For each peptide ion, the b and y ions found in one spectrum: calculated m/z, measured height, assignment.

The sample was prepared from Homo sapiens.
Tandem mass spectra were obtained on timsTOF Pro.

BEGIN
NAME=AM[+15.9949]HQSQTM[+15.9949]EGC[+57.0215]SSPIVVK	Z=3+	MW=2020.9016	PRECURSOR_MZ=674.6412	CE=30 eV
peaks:
246.181 : 22 y2 | 278.197 : 51 y5++
345.250 : 45 y3 | 356.139 : 28 b3
400.671 : 42 b7++ | 445.244 : 25 y8++
458.334 : 54 y4 | 474.189 : 58 b8++
484.197 : 29 b4 | 538.710 : 59 b9++
555.386 : 52 y5 | 567.221 : 69 b10++
571.229 : 55 b5 | 611.794 : 40 y11++
642.419 : 34 y6 | 647.236 : 43 b11++
662.318 : 39 y12++ | 699.288 : 63 b6
729.451 : 100 y7 | 734.268 : 25 b13++
800.336 : 35 b7 | 888.871 : 52 b16++
889.481 : 34 y8 | 946.503 : 43 y9
947.371 : 37 b8 | 1075.545 : 46 y10
1076.414 : 40 b9 | 1133.435 : 19 b10
1323.628 : 7 y12
END

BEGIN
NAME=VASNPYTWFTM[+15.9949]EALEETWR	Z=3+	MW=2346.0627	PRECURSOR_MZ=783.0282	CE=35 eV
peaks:
258.145 : 27 b3 | 361.198 : 30 y2
372.188 : 19 b4 | 417.211 : 37 y6++
462.246 : 30 y3 | 469.241 : 18 b5
590.769 : 27 y9++ | 591.289 : 100 y4
632.304 : 33 b6 | 641.293 : 55 y10++
714.827 : 36 y11++ | 720.331 : 70 y5
733.352 : 21 b7 | 807.867 : 27 y12++
833.415 : 31 y6 | 858.390 : 36 y13++
904.452 : 36 y7 | 919.431 : 25 b8
939.922 : 11 y14++ | 988.448 : 26 y15++
1033.495 : 24 y8 | 1066.499 : 9 b9
1088.986 : 12 y17++ | 1180.530 : 24 y9
1281.578 : 4 y10 | 1428.646 : 6 y11
1443.625 : 13 b12 | 1514.662 : 8 b13
END

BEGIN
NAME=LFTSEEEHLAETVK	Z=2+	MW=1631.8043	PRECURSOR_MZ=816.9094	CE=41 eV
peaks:
261.160 : 63 b2 | 347.229 : 69 y3
362.207 : 100 b3 | 476.271 : 63 y4
547.309 : 79 y5 | 660.393 : 12 y6
797.452 : 40 y7 | 836.367 : 46 b7
926.494 : 40 y8 | 973.426 : 57 b8
1055.537 : 36 y9 | 1184.579 : 12 y10
1271.611 : 14 y11 | 1286.590 : 14 b11
1372.659 : 40 y12 | 1387.638 : 32 b12
END

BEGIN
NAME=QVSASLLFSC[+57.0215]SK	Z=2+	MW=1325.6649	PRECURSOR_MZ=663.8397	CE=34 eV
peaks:
228.134 : 55 b2 | 394.175 : 58 y3
481.208 : 90 y4 | 628.276 : 100 y5
741.360 : 75 y6 | 854.444 : 52 y7
941.476 : 84 y8 | 1012.513 : 17 y9
1093.535 : 54 b10 | 1099.545 : 57 y10
1198.614 : 74 y11
END

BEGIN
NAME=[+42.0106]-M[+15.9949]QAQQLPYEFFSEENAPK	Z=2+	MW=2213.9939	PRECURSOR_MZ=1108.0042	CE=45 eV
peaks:
244.166 : 60 y2 | 315.203 : 43 y3
318.112 : 42 b2 | 389.149 : 47 b3
429.246 : 43 y4 | 517.208 : 62 b4
558.288 : 42 y5 | 645.266 : 100 b5
758.350 : 68 b6 | 774.363 : 11 y7
921.431 : 18 y8 | 1457.658 : 37 y12
END

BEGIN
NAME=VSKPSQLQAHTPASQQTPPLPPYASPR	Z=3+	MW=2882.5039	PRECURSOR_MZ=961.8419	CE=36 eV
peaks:
499.287 : 61 b5 | 547.803 : 82 y10++
598.327 : 100 y11++ | 787.410 : 76 y7
844.939 : 60 b16++ | 853.947 : 26 y16++
895.463 : 12 b17++ | 900.494 : 73 y8
939.526 : 16 b9 | 973.000 : 91 y18++
997.547 : 50 y9 | 1049.058 : 79 b20++
1094.599 : 68 y10 | 1177.632 : 11 b11
1285.161 : 52 y24++
END